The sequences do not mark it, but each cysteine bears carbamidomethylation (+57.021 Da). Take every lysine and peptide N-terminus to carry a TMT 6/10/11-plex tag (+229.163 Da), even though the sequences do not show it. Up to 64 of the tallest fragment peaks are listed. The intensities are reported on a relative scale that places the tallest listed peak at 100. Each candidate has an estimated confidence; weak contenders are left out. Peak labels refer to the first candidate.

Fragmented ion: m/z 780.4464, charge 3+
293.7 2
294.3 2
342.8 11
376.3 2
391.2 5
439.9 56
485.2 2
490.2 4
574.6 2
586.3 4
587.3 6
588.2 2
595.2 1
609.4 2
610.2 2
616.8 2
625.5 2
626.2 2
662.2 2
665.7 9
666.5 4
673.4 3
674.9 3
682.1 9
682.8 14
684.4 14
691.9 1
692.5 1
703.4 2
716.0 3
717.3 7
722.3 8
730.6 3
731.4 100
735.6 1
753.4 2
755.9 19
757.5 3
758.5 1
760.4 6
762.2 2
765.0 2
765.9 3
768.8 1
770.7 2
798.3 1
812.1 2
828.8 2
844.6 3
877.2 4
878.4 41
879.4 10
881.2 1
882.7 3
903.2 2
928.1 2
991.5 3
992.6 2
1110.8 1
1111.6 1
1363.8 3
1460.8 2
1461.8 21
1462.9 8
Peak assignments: 490.2 y3, 587.3 y4, 684.4 y5, 342.8 y5^2, 391.2 y6^2, 878.4 y7, 439.9 y7^2, 991.5 y8, 760.4 y14^2, 485.2 b2, 574.6 b9^2, 674.9 b11^2, 1461.8 b12, 731.4 b12^2, 626.2 b11-98^2, 1363.8 b12-98, 682.8 b12-98^2, 1460.8 b13-98, 665.7 b11-18^2 or y18-17^3, 722.3 b5-98 or b12-18^2, 588.2 y4 13C, 992.6 y8 13C, 1462.9 b12 13C
Sequence: VRPAS(ph)TGGLSLLPPPPGGK, 0.55 or VRPASTGGLS(ph)LLPPPPGGK, 0.35 or VRPAST(ph)GGLSLLPPPPGGK, 0.10
Too few site-determining ions to place the modification firmly.
Source protein: Adaptin ear-binding coat-associated protein 2 (NECAP2, Q9NVZ3)
Protein positions: 177-195
Species: Homo sapiens
Neutral mass: 2338.317 Da

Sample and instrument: Material from Homo sapiens was analysed. Sample details: strain: HEK293T; material: cells; extract: phosphopeptide enrichment (Fe-NTA); fraction: 1. The digest was prepared with trypsin. Instrument used: Orbitrap Fusion Lumos. Fragmentation used: CID. MS2 resolution: low (0.5 m/z tolerance).